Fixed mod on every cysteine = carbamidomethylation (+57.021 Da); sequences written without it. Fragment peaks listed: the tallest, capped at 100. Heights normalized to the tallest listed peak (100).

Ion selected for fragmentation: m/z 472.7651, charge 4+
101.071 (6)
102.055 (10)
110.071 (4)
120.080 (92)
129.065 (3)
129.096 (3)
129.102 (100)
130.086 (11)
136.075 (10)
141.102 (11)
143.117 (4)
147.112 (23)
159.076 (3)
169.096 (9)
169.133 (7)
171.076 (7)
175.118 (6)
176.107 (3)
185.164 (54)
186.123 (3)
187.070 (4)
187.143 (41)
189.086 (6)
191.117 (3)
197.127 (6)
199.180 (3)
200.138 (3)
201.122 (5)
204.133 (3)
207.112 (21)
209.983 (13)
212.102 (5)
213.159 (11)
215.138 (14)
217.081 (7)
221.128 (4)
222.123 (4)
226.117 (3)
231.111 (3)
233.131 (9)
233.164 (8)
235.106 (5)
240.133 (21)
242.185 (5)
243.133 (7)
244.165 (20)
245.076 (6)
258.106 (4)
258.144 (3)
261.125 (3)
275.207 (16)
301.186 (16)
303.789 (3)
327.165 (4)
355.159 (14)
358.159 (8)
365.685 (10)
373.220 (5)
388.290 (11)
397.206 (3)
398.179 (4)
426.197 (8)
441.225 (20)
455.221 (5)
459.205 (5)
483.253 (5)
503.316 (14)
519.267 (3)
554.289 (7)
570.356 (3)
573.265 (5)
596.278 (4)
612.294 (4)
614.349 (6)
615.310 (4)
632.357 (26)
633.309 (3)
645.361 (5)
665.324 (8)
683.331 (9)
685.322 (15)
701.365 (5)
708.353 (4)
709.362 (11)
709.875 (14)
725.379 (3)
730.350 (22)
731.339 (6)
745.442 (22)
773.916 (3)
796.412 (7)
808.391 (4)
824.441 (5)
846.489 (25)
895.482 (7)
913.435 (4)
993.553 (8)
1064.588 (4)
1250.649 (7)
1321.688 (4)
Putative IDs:
- VIEKPAGEAFTLEDIKK (confidence 0.99)
Modified residues: none | Elemental formula: C86H142N20O27 | Calculated monoisotopic mass: 1887.0353 Da | Share of listed intensity explained: 51% | Cleavages seen: 14 of 16 | Measured neutral mass: 1887.031 Da
Annotated peaks: 102.055 (Imm-E), 120.080 (Imm-F), 129.102 (y1-H2O), 130.086 (y1-NH3), 147.112 (y1), 185.164 (a2), 213.159 (b2), 226.117 (internal PAG), 258.106 (internal AGE), 275.207 (y2), 355.159 (internal PAGE), 358.159 (internal LED), 373.220 (y6^2+), 388.290 (y3), 426.197 (internal PAGEA), 459.205 (internal TLED), 503.316 (y4), 573.265 (internal PAGEAF), 614.349 (y5-H2O), 632.357 (y5), 701.365 (y13-NH3^2+), 709.875 (y13^2+), 745.442 (y6), 773.916 (y14^2+), 824.441 (b8), 846.489 (y7), 895.482 (b9), 993.553 (y8), 1064.588 (y9), 1250.649 (y11), 1321.688 (y12)

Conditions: Taxonomy: Actinia fragacea. enzyme=trypsin. How were the spectra acquired? On Q Exactive HF, using HCD.